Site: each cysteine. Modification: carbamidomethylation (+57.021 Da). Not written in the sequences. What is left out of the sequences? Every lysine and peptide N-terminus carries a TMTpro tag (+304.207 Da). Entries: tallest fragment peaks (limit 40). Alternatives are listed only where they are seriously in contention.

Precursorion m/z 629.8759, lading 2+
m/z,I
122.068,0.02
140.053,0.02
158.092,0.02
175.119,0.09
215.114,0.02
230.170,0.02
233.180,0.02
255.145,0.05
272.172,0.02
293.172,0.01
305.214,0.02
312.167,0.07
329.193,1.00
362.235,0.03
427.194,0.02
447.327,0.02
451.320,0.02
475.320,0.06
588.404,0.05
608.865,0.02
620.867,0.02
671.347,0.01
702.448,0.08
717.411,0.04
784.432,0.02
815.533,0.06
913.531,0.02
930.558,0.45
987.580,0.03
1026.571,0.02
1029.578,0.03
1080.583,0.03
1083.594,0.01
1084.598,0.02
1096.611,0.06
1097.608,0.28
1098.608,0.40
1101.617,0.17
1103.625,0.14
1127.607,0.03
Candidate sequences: {"GLLNLDGPR": 0.99}
Mods: only the fixed ones
Chemical formula: C49[13C]7H96N14[15N]2O16
Share of listed intensity explained: 61%
Species: Mus musculus
Neutral mass: 1257.737 Da
Residues whose order the peaks leave open: none
Matched peaks: 175.119 = y1+ +R, 272.172 = y2+ +P, 329.193 = y3+ +G, 671.347 = y6+ +NLD, 784.432 = y7+ +L, 362.235 = b1+ +G, 475.320 = b2+ +L, 588.404 = b3+ +L, 702.448 = b4+ +N, 815.533 = b5+ +L, 930.558 = b6+ +D, 987.580 = b7+ +G, 158.092 = y1-NH3+, 255.145 = y2-NH3+, 312.167 = y3-NH3+, 427.194 = y4-NH3+, 913.531 = b6-NH3+, 447.327 = a2+, 620.867 = p-H2O++, 305.214 = cleaved tag

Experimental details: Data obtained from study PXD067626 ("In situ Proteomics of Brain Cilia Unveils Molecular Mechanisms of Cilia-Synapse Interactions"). Sample organism: Mus musculus. Recorded for this sample: extract: streptavidin-enriched biotinylated proteins; fraction: fraction 7. Digestion enzyme: trypsin. How were the ions fragmented? By HCD.